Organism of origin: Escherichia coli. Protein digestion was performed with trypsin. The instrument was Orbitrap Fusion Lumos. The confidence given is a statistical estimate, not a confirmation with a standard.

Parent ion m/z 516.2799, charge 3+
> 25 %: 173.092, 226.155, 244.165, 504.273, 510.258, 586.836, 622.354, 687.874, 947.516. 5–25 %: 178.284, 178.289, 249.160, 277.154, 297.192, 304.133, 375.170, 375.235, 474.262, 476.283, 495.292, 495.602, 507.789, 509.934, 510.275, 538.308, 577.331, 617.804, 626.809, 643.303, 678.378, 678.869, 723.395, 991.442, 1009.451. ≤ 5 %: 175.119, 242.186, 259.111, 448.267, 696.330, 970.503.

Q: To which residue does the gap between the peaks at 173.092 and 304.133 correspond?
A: Observed 131.041, residue mass 131.040, matched to methionine (M).

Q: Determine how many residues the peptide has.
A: Peptide length = 15 residues.

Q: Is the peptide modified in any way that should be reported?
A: The answer is no.

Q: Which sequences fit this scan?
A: TAMAPKPATTTTVTR (0.99)

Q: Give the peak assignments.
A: 173.092 b2; 175.119 y1; 226.155 int. PK; 297.192 int. APK; 304.133 b3; 375.170 b4; 375.235 y3; 474.262 y9^2; 476.283 y4; 495.292 int. PKPAT; 510.275 prec-H2O^3; 538.308 y10^2; 577.331 y5; 586.836 y11^2; 622.354 y12^2; 678.378 y6; 678.869 y13-H2O^2; 687.874 y13^2; 723.395 y14^2; 947.516 y9; 970.503 b10

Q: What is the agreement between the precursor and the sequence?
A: The mass error is -0.4 ppm, as the calculated m/z is 516.2801.

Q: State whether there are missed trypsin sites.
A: None.

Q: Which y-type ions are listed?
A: y1, y3, y4, y5, y6, y9, y10, y11, y12, y13 and y14.

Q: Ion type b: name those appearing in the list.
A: b2, b3, b4 and b10.